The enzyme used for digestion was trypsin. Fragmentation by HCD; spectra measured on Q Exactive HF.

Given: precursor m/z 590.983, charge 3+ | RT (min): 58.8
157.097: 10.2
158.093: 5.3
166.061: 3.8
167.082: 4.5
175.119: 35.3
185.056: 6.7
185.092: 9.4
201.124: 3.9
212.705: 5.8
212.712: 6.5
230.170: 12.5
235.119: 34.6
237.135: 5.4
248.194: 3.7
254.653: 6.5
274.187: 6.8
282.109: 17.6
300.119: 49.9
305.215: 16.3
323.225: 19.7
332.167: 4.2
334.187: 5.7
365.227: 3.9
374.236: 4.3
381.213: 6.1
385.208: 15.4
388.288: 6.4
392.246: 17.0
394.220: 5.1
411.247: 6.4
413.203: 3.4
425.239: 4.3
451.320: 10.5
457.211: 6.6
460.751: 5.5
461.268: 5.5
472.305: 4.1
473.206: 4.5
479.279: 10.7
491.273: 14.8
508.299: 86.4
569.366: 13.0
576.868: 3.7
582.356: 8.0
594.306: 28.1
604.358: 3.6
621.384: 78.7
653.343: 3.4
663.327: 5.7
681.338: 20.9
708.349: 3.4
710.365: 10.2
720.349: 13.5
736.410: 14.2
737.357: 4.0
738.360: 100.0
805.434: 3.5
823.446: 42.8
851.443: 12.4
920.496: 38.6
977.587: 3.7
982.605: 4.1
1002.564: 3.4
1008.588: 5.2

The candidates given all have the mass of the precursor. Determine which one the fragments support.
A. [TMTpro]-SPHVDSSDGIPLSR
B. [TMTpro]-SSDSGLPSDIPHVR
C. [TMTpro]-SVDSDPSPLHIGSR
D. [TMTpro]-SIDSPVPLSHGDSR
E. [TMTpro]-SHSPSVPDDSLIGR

Which one? B, [TMTpro]-SSDSGLPSDIPHVR. A count of matched b and y ions gives 2 for A, 16 for B, 2 for C, 2 for D and 2 for E.

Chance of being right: 0.99
Matched peaks: 157.097 = internal PS-28 | 158.093 = y1-17 | 167.082 = internal PS-18 | 175.119 = y1 | 185.092 = internal PS | 235.119 = internal PH | 237.135 = internal HV | 254.653 = y4^2 | 274.187 = y2 | 282.109 = internal PSD-18 | 300.119 = internal PSD | 305.215 = whole tag | 334.187 = internal PHV | 392.246 = b1 | 394.220 = y3-17 | 411.247 = y3 | 413.203 = internal LPSD | 460.751 = y8^2 | 461.268 = b2-18 | 479.279 = b2 | 491.273 = y4-17 | 508.299 = y4 | 594.306 = b3 | 604.358 = y5-17 | 621.384 = y5 | 653.343 = a4 | 663.327 = b4-18 | 681.338 = b4 | 710.365 = a5 | 720.349 = b5-18 | 736.410 = y6 | 738.360 = b5 | 805.434 = y7-18 | 823.446 = y7 | 851.443 = b6 | 920.496 = y8